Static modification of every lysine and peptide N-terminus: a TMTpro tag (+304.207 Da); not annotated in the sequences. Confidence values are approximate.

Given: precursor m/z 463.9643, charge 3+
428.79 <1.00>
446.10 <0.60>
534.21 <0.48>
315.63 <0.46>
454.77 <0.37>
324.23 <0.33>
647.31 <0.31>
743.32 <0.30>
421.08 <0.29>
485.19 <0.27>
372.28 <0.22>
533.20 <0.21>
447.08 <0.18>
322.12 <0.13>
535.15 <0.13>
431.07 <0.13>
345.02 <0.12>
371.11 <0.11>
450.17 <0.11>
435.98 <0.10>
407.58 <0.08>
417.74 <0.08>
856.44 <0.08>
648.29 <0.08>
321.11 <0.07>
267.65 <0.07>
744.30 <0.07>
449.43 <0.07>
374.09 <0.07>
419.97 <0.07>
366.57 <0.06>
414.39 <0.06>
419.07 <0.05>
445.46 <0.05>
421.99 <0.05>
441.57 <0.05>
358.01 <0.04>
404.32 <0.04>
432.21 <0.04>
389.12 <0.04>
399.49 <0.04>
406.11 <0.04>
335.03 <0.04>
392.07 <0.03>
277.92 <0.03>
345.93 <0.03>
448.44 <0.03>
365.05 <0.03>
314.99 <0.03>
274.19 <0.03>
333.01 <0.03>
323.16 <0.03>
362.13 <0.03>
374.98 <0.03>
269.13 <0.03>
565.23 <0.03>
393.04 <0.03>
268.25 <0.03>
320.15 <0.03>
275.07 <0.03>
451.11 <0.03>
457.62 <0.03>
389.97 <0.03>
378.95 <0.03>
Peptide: EVPIIIVFR
Posterior probability: 98%
Alternative assignments: -
Modified residues: only the fixed ones
Molecular formula: C61[13C]7H113N13[15N]2O15
Calculated mass: 1388.8716 Da
Error: -0.4 ppm
Species: Mus musculus
Fragment annotation:
| m/z | ion |
|---|---|
| 322.12 | y2 +FR |
| 421.08 | y3 +V |
| 534.21 | y4 +I |
| 647.31 | y5 +I |
| 324.23 | y5^2 |
| 533.20 | b2 +EV |
| 743.32 | b4 +PI |
| 372.28 | b4^2 |
| 856.44 | b5 +I |
| 428.79 | b5^2 |
| 485.19 | b6^2 +I |
| 406.11 | a1 |
| 421.99 | y3 M+1 |
| 535.15 | y4 M+1 |
| 648.29 | y5 M+1 |
| 744.30 | b4 M+1 |

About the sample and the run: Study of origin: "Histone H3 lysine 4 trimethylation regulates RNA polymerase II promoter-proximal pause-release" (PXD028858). Taxon: Mus musculus. Conditions of this sample: strain: E14 embryonic stem cells, DPY30-mAID; material: cells; extract: immunoprecipitate; mixed conditions: vehicle (DMSO) 0 h and auxin 8 h; anti-RNA polymerase II and IgG control pull-downs. Proteolytic enzyme: trypsin. Acquisition details: instrument Orbitrap Fusion Lumos, fragmentation CID. Fragment tolerance: 0.5 m/z.